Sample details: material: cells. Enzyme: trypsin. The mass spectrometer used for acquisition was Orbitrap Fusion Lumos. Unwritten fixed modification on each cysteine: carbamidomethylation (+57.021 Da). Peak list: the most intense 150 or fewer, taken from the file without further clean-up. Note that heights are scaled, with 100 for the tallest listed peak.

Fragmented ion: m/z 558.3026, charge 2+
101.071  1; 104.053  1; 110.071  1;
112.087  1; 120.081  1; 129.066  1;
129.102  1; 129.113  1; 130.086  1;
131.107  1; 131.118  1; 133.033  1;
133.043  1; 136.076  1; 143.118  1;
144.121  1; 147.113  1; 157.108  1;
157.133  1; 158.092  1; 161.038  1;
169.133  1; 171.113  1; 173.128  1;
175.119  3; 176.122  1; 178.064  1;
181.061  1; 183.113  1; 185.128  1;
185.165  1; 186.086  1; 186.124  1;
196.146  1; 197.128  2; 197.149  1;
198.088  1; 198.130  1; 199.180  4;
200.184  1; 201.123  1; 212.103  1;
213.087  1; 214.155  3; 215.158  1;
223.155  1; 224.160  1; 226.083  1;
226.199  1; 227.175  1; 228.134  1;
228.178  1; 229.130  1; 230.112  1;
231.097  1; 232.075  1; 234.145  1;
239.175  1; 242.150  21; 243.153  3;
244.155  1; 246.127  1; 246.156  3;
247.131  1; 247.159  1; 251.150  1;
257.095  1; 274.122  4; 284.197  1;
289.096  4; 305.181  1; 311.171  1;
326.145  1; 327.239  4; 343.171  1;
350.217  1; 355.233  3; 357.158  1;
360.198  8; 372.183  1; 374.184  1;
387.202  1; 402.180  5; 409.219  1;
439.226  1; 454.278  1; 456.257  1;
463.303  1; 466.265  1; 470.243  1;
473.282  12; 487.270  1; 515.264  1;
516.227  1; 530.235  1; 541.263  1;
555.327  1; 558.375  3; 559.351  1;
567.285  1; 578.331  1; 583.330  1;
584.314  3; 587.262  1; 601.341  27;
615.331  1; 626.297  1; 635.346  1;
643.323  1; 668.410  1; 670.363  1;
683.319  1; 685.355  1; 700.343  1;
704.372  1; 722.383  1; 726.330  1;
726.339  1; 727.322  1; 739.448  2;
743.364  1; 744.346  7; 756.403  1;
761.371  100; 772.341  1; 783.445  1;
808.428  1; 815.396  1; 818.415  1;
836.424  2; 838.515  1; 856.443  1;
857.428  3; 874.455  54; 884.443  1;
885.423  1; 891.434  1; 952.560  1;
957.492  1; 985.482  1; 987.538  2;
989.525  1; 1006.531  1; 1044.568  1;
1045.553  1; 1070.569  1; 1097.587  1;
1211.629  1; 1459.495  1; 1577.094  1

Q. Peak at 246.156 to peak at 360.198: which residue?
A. A gap of 114.042 fits asparagine (N), residue mass 114.043.

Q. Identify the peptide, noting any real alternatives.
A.
  AGIICQLNAR (0.99)

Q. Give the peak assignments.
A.
101.071: a2
112.087: immonium R-NH3
129.066: b2
129.113: immonium R
133.043: immonium C(cam)
143.118: int GI-CO
144.121: int GI-CO+i
157.108: y1-H2O
158.092: y1-NH3
171.113: int GI
175.119: y1
176.122: y1+i
186.086: int NA
199.180: int II-CO
200.184: int II-CO+i
214.155: a3
215.158: a3+i
227.175: int II
228.134: int LN
228.178: int II+i
229.130: y2-NH3
242.150: b3
243.153: b3+i
244.155: b3+2i
246.127: int IC-CO
246.156: y2
247.131: int IC-CO+i
247.159: y2+i
274.122: int IC
284.197: int GII
289.096: int CQ
327.239: a4
343.171: y3-NH3
355.233: b4
360.198: y3
387.202: int IIC
402.180: int ICQ
456.257: y4-NH3
473.282: y4
487.270: a5
515.264: b5
516.227: int CQLN
584.314: y5-NH3
601.341: y5
615.331: a6
626.297: b6-NH3
643.323: b6
744.346: y6-NH3
756.403: b7
761.371: y6
857.428: y7-NH3
874.455: y7
987.538: y8
1044.568: y9
Further peaks fit a co-eluting peptide: HIVIDGSNVAITHGLK (3+, m/z 558.65): y1 147.113, b2 251.150, b3 350.217, y4 454.278, b4 463.303, y5 555.327, b5 578.331, b6 635.346, y6 668.410, b7 722.383, y7 739.448, b8 836.424, y8 838.515, y9 952.560, b10 1006.531, y12 1211.629